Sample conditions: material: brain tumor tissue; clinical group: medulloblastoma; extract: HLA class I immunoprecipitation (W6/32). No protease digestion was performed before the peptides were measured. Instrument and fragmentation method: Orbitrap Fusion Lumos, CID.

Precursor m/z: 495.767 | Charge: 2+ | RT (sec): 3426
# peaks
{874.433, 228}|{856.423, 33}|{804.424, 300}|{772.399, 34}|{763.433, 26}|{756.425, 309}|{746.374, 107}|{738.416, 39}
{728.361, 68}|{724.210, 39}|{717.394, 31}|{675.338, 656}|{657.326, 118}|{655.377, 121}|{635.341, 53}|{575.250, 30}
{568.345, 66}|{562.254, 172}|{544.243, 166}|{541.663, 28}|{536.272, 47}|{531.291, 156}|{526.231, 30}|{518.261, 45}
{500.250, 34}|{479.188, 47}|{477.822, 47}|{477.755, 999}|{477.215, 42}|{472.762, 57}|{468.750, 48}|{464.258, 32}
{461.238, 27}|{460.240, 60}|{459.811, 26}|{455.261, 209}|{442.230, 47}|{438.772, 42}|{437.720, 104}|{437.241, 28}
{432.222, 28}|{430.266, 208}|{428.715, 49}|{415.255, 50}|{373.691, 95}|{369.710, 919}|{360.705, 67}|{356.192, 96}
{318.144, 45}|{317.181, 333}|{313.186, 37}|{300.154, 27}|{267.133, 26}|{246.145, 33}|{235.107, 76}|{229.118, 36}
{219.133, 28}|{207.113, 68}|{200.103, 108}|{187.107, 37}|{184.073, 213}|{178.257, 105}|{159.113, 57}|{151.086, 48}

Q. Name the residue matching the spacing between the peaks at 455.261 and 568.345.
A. The step is 113.084; leucine or isoleucine (L/I) has residue mass 113.084 and matches it.

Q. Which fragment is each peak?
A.
mz,ion
219.13,y2
356.19,y3
455.26,y4
568.35,y5
655.38,y6
756.43,y7
235.11,b2
536.27,b5
635.34,b6
772.40,b7
738.42,y7-H2O
369.71,y7-H2O++
318.14,b3-H2O
518.26,b5-H2O
207.11,a2

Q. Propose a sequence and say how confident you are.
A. {"FSTSLVHSI": "near certain"}
Looks chimeric with: SVSSVVHYL, 2+, precursor 495.77. Ions: b2 187.11, y3 432.22, b5 460.24, y4 531.29, y6 717.39, y7 804.42